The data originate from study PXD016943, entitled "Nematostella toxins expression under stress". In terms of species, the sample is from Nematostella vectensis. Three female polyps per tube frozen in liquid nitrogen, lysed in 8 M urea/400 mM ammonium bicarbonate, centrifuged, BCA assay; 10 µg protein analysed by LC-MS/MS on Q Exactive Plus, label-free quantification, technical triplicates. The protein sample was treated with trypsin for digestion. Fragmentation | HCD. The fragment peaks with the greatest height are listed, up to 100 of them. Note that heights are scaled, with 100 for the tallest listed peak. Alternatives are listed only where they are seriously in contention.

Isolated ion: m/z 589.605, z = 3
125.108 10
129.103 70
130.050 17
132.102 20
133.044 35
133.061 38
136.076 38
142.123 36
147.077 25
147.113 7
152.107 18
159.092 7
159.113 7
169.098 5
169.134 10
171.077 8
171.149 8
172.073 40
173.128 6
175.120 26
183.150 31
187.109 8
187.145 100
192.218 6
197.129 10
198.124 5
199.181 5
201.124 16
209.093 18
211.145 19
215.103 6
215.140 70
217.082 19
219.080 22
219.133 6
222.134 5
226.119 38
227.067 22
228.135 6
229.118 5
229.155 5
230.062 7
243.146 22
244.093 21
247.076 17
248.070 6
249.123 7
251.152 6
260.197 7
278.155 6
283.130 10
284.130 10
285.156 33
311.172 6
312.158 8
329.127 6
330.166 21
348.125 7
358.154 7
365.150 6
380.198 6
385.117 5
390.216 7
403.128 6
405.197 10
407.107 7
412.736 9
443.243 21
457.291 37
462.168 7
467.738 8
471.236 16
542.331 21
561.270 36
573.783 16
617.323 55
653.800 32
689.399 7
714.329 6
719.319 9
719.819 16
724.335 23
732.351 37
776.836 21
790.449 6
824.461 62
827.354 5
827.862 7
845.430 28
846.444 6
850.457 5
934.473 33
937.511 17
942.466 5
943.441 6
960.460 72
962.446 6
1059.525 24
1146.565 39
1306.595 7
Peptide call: LTDMC[Carbamidomethyl]SVDLDC[Carbamidomethyl]PGKR
Probability correct: 99%
Other contenders: nothing close
Modified residues: carbamidomethylation on C5 and carbamidomethylation on C11; Chemical formula: C70H119N21O26S3; Cleavages seen: 12 of 14; From protein: WAP domain-containing protein (NEMVEDRAFT_v1g113727, A7SCV5); Species: Nematostella vectensis; Order not shown by the fragments: P12-K14
Matched peaks: 133.044 is immonium C(cam), 175.120 is y1, 187.145 is a2, 197.129 is b2-H2O, 215.140 is b2, 312.158 is b3-H2O, 330.166 is b3, 348.125 is internal-TDM, 407.107 is internal-DMC[Carbamidomethyl], 457.291 is y4, 462.168 is internal-C[Carbamidomethyl]SVD, 573.783 is y10(2+), 617.323 is y5, 653.800 is y11(2+), 714.329 is y6-H2O, 719.319 is y12(2+), 732.351 is y6, 776.836 is y13(2+), 827.354 is y14(2+), 827.862 is y14(2+) 13C, 845.430 is y7, 943.441 is y8-NH3, 960.460 is y8, 1059.525 is y9, 1146.565 is y10, 1306.595 is y11